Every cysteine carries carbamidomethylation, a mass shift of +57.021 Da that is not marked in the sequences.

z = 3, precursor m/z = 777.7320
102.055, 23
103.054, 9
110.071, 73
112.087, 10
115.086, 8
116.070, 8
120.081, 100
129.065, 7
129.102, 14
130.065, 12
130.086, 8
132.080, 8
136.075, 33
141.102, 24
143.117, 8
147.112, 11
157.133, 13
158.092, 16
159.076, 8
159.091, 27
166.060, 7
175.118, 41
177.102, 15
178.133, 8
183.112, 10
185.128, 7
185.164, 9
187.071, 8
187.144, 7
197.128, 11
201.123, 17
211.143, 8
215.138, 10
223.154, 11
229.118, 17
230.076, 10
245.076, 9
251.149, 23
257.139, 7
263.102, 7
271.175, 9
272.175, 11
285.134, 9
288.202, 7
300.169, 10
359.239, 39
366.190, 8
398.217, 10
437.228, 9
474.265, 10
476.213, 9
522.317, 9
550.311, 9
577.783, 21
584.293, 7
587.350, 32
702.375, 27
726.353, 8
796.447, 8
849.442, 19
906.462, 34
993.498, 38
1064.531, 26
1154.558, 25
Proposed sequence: IWLHFVNDELASGFDLDALR
Confidence: 99%
Chemical formula: C108H159N27O31 | Error: +2.0 ppm | Share of listed intensity explained: 76% | Taxon: Brugia malayi | Measured neutral mass: 2330.174 Da | Residues whose order the peaks leave open: I1-W2, L3-H4, F5-V6, N7-E9
Ion assignments:
102.055, 23 = imm. E
103.054, 9 = n/a
110.071, 73 = imm. H
112.087, 10 = imm. R-NH3
115.086, 8 = n/a
116.070, 8 = n/a
120.081, 100 = imm. F
129.065, 7 = n/a
129.102, 14 = n/a
130.065, 12 = n/a
130.086, 8 = n/a
132.080, 8 = n/a
136.075, 33 = n/a
141.102, 24 = n/a
143.117, 8 = n/a
147.112, 11 = n/a
157.133, 13 = int(LA-CO)
158.092, 16 = y1-NH3
159.076, 8 = int(AS)
159.091, 27 = imm. W
166.060, 7 = n/a
175.118, 41 = y1
177.102, 15 = n/a
178.133, 8 = n/a
183.112, 10 = n/a
185.128, 7 = int(LA)
185.164, 9 = n/a
187.071, 8 = int(DA)
187.144, 7 = n/a
197.128, 11 = n/a
201.123, 17 = int(DL-CO)
211.143, 8 = n/a
215.138, 10 = n/a
223.154, 11 = int(LH-CO)
229.118, 17 = int(DL)
230.076, 10 = int(ND)
245.076, 9 = int(DE)
251.149, 23 = int(LH)
257.139, 7 = int(HF-CO)
263.102, 7 = int(FD)
271.175, 9 = y2-NH3
272.175, 11 = a2
285.134, 9 = int(HF)
288.202, 7 = y2
300.169, 10 = b2
359.239, 39 = y3
366.190, 8 = n/a
398.217, 10 = int(LHF)
437.228, 9 = int(WLH)
474.265, 10 = y4
476.213, 9 = int(FVND)
522.317, 9 = a4
550.311, 9 = b4
577.783, 21 = b9^2
584.293, 7 = int(WLHF)
587.350, 32 = y5
702.375, 27 = y6
726.353, 8 = n/a
796.447, 8 = b6
849.442, 19 = y7
906.462, 34 = y8
993.498, 38 = y9
1064.531, 26 = y10
1154.558, 25 = b9

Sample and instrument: Sampled organism(s): Brugia malayi. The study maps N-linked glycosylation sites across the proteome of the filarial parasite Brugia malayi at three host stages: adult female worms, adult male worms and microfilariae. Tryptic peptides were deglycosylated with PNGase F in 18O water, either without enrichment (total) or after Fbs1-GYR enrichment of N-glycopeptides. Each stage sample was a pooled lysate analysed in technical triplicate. Sample details: material: microfilariae; time: microfilariae; treatment: PNGase F deglycosylation in 18O water; extract: total tryptic peptides (no enrichment). The protease here was trypsin. The spectra come from Q Exactive, and fragmentation was by HCD.